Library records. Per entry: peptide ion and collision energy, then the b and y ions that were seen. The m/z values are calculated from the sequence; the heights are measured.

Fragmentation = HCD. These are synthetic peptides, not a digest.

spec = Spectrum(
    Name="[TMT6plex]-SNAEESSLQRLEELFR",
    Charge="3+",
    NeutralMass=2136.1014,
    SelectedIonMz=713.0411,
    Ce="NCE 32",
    m_z=[175.1190,317.2022,322.1874,431.2452,435.2714,481.7745,502.2823,545.8038,564.3140,602.3458,631.3249,645.8619,666.3412,689.3779,693.3566,722.8833,753.8992,760.3675,787.4046,806.4407,818.4205,847.3995,851.9259,853.9390,908.4680,910.9605,934.4315,982.0021,1047.5156],
    rel_int=[729,110,80,90,470,40,120,40,300,40,400,40,250,939,230,90,430,529,539,260,50,100,999,100,599,140,170,609,100],
    annotation=["y1","b1","y2","b2","y3","y7++","b3","y8++","y4","y9++","b4","y10++","b10++","y11++","y5","b11++","y12++","b5","b12++","y6","y13++","b6","b13++","y14++","b14++","y15++","b7","b15++","b8"]
)

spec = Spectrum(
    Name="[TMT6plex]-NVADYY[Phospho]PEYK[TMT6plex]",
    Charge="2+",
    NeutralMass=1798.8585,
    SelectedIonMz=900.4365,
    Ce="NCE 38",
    m_z=[344.2131,376.2757,443.2816,514.3187,539.3391,629.3456,668.3817,765.4344,792.4089,1008.4641,1035.4386,1171.5275,1261.5339,1286.5543,1357.5914,1456.6599],
    rel_int=[989,549,549,300,430,999,40,709,290,70,140,80,20,40,30,10],
    annotation=["b1","y1","b2","b3","y2","b4","y3","y4","b5","y5","b6","y6","b8","y7","y8","y9"]
)

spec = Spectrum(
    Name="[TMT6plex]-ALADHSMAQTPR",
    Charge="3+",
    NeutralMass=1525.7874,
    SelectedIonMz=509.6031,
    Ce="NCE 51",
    m_z=[175.1190,272.1717,301.2073,369.2108,373.2194,412.7268,414.2914,485.3285,501.2780,572.3151,600.3555,703.3556,737.4144,790.3876],
    rel_int=[200,170,519,100,30,50,430,270,30,100,999,60,10,60],
    annotation=["y1","y2","b1","b5++","y3","b6++","b2","b3","y4","y5","b4","y6","b5","y7"]
)

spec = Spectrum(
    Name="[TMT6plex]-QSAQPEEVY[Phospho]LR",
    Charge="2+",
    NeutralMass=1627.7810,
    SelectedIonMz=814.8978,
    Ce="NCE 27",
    m_z=[175.1190,288.2030,358.2288,445.2608,516.2979,531.2327,630.3011,644.3565,759.3437,870.4518,985.4390,999.4944,1098.5629,1184.5348,1271.5668,1341.5925,1454.6766],
    rel_int=[340,50,410,150,260,100,220,999,120,160,519,200,100,70,190,20,100],
    annotation=["y1","y2","b1","b2","b3","y3","y4","b4","y5","b6","y7","b7","b8","y9","y10","b9","b10"]
)

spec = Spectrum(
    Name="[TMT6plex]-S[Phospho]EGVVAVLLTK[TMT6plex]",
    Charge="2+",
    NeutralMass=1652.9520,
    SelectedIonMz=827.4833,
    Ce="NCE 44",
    m_z=[376.2757,397.1686,477.3234,583.2326,590.4075,682.3010,703.4915,781.3694,802.5599,852.4066,873.5970,972.6655],
    rel_int=[999,220,679,140,559,180,420,170,210,140,310,140],
    annotation=["y1","b1","y2","b3","y3","b4","y4","b5","y5","b6","y6","y7"]
)

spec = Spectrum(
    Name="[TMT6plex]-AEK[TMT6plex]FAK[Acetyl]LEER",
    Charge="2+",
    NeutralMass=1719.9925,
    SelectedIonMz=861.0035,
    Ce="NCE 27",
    m_z=[175.1190,301.2073,304.1616,430.2499,433.2041,503.3103,546.2882,588.3631,644.9051,646.3822,709.4264,710.9035,716.3937,773.9477,787.5078,934.4993,1005.6133,1175.7189,1288.8030,1291.7572,1417.8456,1420.7998,1546.8881],
    rel_int=[779,220,999,180,80,40,120,140,90,310,180,170,70,270,140,150,100,90,60,60,240,70,170],
    annotation=["y1","b1","y2","b2","y3","b5++","y4","b6++","b7++","y8++","b8++","y9++","y5","b9++","b3","y7","b5","b6","b7","y8","b8","y9","b9"]
)

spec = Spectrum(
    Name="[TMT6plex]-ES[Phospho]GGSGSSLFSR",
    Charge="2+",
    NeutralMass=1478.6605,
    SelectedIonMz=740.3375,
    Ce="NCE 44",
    m_z=[175.1190,262.1510,359.2128,409.2194,522.3035,526.2112,609.3355,640.2541,753.3890,840.4210,897.4424,954.4639],
    rel_int=[999,220,569,140,110,50,100,40,60,40,90,100],
    annotation=["y1","y2","b1","y3","y4","b2","y5","b4","y7","y8","y9","y10"]
)

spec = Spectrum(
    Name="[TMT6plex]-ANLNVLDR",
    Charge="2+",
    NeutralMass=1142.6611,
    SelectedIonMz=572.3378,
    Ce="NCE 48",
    m_z=[175.1190,290.1459,301.2073,403.2299,415.2502,502.2984,528.3343,616.3413,642.3773,729.4254,741.4457,843.4683],
    rel_int=[999,70,230,50,549,50,330,40,559,30,60,30],
    annotation=["y1","y2","b1","y3","b2","y4","b3","y5","b4","y6","b5","y7"]
)

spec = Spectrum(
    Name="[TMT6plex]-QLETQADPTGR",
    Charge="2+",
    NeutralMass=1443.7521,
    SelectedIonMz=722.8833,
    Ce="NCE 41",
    m_z=[175.1190,232.1404,358.2288,430.2408,471.3128,600.3555,701.4031,829.4617,845.4112,900.4988,1015.5258,1087.5378],
    rel_int=[140,20,220,999,90,160,70,70,30,30,230,30],
    annotation=["y1","y2","b1","y4","b2","b3","b4","b5","y8","b6","b7","y10"]
)

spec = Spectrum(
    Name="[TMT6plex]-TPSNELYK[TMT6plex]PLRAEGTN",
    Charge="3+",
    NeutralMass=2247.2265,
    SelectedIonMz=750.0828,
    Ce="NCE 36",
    m_z=[133.0608,234.1084,331.2179,515.3027,607.8564,629.3456,647.3107,689.3880,696.4004,745.9301,758.3882,760.3948,801.4688,810.4514,857.4476,871.4723,959.5152,1034.5356],
    rel_int=[143,71,999,71,71,143,36,107,714,107,357,36,71,36,285,178,428,36],
    annotation=["y1","y2","b1","b3","y9++","b4","y6","y10++","b8++","y11++","b5","y7","b10++","y12++","y8","b6","y15++","b7"]
)

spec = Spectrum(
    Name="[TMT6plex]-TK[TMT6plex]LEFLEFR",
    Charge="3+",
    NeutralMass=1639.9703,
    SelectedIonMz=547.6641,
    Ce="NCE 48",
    m_z=[175.1190,322.1874,331.2179,344.7415,401.2836,451.2299,465.8049,539.3391,564.3140,595.8811,660.4024,688.4758,711.3824,840.4250,930.6024,953.5091],
    rel_int=[669,969,110,130,180,50,999,300,50,80,30,20,130,50,30,50],
    annotation=["y1","y2","b1","b2++","b3++","y3","b4++","b5++","y4","b6++","b7++","b2","y5","y6","b4","y7"]
)